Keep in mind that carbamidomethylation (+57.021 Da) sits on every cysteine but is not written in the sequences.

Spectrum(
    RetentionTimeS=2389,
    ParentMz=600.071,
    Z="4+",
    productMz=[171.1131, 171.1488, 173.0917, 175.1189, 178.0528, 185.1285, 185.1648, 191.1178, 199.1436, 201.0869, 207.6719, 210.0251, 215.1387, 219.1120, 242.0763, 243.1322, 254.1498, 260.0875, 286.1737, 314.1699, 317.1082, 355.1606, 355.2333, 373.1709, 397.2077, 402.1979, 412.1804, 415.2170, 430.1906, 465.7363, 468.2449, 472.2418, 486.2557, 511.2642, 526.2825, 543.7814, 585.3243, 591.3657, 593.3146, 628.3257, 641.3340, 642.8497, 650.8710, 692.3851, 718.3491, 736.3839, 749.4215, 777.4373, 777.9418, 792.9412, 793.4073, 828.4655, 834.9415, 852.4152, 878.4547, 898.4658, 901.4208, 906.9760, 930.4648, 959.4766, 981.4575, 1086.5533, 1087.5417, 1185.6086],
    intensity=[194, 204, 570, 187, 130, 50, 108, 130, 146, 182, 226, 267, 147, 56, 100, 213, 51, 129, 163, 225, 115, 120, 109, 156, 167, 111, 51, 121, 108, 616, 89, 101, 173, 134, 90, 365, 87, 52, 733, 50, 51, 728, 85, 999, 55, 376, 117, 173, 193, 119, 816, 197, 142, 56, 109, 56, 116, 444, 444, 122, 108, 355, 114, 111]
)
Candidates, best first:
  TAIEAVGSDGIVVVGVHGPGAHQAR: secure, 99%
Formula: C103H169N33O33
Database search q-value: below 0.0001
Precursor neutral mass: 2396.255 Da
Stretches of unproven order: T1-A2, G7-S8, G15-V16, P19-A24
Fragment annotation: 175.12 (y1), 736.38 (y7), 793.41 (y8), 397.21 (y8++), 930.46 (y9), 465.74 (y9++), 1086.55 (y11), 543.78 (y11++), 593.31 (y12++), 642.85 (y13++), 692.39 (y14++), 777.44 (y16++), 834.94 (y17++), 906.98 (y19++), 173.09 (b2), 286.17 (b3), 415.22 (b4), 486.26 (b5), 585.32 (b6), 901.42 (b10), 898.47 (y19-NH3++), 468.24 (b5-H2O), 171.11 (int(AV)), 171.15 (int(VV-CO)), 185.13 (int(AI)), 199.14 (int(VV)), 201.09 (int(EA)), 215.14 (int(IE-CO)), 242.08 (int(GSD-H2O)), 243.13 (int(IE)), 260.09 (int(GSD)), 314.17 (int(AIE)), 317.11 (int(GSDG)), 355.23 (int(VVVG)), 373.17 (int(SDGI)), 777.94 (y16++ M+1)

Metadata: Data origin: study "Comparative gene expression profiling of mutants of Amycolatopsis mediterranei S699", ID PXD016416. Biological source: Amycolatopsis mediterranei S699. The sample: material: cells. The protease here was trypsin. MS used: Q Exactive.